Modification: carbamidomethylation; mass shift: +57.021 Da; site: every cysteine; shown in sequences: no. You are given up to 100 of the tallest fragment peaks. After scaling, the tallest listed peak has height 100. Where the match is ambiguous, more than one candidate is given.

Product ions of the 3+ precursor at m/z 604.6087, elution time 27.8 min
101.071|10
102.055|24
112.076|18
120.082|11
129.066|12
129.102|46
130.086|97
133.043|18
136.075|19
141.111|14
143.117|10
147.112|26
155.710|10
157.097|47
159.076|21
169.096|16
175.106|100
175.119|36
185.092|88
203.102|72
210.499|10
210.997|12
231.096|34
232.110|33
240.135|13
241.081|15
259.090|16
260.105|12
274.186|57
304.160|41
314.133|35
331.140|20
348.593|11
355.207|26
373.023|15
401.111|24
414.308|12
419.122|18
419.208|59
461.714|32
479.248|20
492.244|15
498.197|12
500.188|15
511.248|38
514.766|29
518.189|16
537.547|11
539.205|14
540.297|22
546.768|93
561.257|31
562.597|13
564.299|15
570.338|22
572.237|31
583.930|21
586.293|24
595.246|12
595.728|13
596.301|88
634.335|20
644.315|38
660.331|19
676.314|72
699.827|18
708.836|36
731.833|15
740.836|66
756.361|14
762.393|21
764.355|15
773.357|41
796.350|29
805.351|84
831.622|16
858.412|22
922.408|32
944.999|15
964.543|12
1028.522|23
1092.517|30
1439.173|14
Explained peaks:
  101.071 imm(Q)
  102.055 imm(E)
  133.043 imm(C(cam))
  175.106 a2
  175.119 y1
  185.092 b2-H2O
  203.102 b2
  231.096 TE internal
  232.110 CV-CO internal
  241.081 EE-H2O internal
  259.090 EE internal
  260.105 CV internal
  314.133 b3-H2O
  331.140 CVA internal
  355.207 y3-CH4SO
  401.111 EEC-H2O internal
  419.122 EEC internal
  419.208 y3
  461.714 y7++
  479.248 y8-CH4SO++
  511.248 y8++
  514.766 y9-CH4SO++
  518.189 EECV internal
  546.768 y9++
  564.299 y10-CH4SO++
  570.338 y5-CH4SO
  596.301 y10++
  634.335 y5
  644.315 y11-CH4SO++
  676.314 y11++
  708.836 y12-CH4SO++
  731.833 y12-H2O++
  740.836 y12++
  762.393 y6
  773.357 y13-CH4SO++
  796.350 y13-H2O++
  805.351 y13++
  922.408 y7
  1028.522 y9-CH4SO
  1092.517 y9
Shortlist: {"TTEECVAVCQSKPM(+15.99)R": "very strong, 99%"}
Mods: oxidation on M14 | Chemical formula: C71H122N22O27S3 | Explained intensity: 63% | Bonds covered: 11 of 14 | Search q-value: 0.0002 | Precursor neutral mass: 1810.804 Da | Order not fixed by the main ion series: S11-K12, P13-M14

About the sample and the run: The sample was prepared from Marchantia polymorpha. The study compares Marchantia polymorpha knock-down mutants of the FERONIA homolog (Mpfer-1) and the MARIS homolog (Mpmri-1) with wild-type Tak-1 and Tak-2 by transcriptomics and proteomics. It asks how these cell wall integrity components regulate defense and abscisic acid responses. Recorded for this sample: run type: fraction series; material: thallus with rhizoids; pooled conditions: Tak-1, Tak-2, Mpfer-1, Mpmri-1; extract: strong cation exchange fractionation; fraction: SCX fraction 5. The digesting enzyme was trypsin. Instrument and fragmentation method: Q Exactive Plus, HCD.